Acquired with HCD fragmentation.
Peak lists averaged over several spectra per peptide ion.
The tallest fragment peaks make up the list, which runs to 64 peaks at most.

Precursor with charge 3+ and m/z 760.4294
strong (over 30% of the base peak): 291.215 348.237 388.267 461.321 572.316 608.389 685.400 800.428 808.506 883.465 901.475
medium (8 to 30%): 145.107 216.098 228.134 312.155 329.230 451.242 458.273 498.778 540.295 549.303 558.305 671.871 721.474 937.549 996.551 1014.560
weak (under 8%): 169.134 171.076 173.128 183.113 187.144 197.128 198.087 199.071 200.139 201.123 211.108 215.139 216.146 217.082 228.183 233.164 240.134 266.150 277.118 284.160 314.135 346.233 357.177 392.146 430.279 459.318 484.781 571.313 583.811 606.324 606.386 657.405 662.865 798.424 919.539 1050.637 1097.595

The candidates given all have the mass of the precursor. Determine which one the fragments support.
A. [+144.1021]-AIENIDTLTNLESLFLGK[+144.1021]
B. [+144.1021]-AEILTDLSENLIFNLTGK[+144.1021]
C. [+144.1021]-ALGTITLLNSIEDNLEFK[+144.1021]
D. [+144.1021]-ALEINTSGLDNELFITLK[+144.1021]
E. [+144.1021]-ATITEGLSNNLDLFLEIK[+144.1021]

Choice A, [+144.1021]-AIENIDTLTNLESLFLGK[+144.1021]. Ion matches (b and y): 16 for A, 4 for B, 4 for C, 5 for D and 3 for E.

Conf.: 99%
Marked peaks:
- 291.22: y1
- 348.24: y2
- 461.32: y3
- 608.39: y4
- 721.47: y5
- 808.51: y6
- 937.55: y7
- 1050.64: y8
- 216.15: b1
- 329.23: b2
- 458.27: b3
- 572.32: b4
- 685.40: b5
- 800.43: b6
- 901.48: b7
- 1014.56: b8
- 919.54: y7-H2O
- 883.47: b7-H2O
- 996.55: b8-H2O
- 1097.60: b9-H2O
- 430.28: a3
- 657.41: a5
- 173.13: int SL-CO
- 183.11: int SL-H2O
- 187.14: int TL-CO
- 197.13: int TL-H2O
- 198.09: int TN-H2O
- 199.07: int DT-H2O
- 200.14: int NI-CO
- 201.12: int SL
- 215.14: int TL
- 216.10: int TN
- 217.08: int DT
- 228.13: int NI
- 357.18: int IEN
- 145.11: tag ion